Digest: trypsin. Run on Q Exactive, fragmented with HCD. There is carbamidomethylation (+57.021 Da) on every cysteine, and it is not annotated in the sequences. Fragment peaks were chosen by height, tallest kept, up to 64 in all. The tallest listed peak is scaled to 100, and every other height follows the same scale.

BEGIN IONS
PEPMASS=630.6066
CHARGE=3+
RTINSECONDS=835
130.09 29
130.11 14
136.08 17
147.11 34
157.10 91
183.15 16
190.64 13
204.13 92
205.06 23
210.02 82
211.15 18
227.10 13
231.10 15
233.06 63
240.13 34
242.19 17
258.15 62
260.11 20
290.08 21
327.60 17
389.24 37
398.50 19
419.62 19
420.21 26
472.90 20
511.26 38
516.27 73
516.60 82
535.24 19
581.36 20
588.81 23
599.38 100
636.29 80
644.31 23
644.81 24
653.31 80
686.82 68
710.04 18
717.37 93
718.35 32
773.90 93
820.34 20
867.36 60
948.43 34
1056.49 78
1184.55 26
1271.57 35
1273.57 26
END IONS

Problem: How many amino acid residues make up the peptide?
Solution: 17 amino acid residues.

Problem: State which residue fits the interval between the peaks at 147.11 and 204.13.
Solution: With a residue mass of 57.02, glycine (G) matches the gap of 57.02.

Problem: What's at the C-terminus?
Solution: Lysine [K].

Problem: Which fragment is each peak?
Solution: y1 +K at 147.11; y2 +G at 204.13; y4 +TD at 420.21; y5 +D at 535.24; y6 +T at 636.29; y9 +YEK at 1056.49; y11 +GA at 1184.55; y12 +S at 1271.57; y13++ +T at 686.82; b2 +VC at 260.11; y1-NH3 at 130.09; Imm-Y at 136.08

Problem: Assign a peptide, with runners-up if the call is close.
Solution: VCEETSGAYEKTDTDGK - 0.99

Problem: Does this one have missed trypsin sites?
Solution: Number missed: 1, directly after K11.

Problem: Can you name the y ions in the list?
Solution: y1, y2, y4, y5, y6, y9, y11, y12 and y13.

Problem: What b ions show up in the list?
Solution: b2.

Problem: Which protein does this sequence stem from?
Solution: Protein AMBP (AMBP, P02760), residues 90 to 106.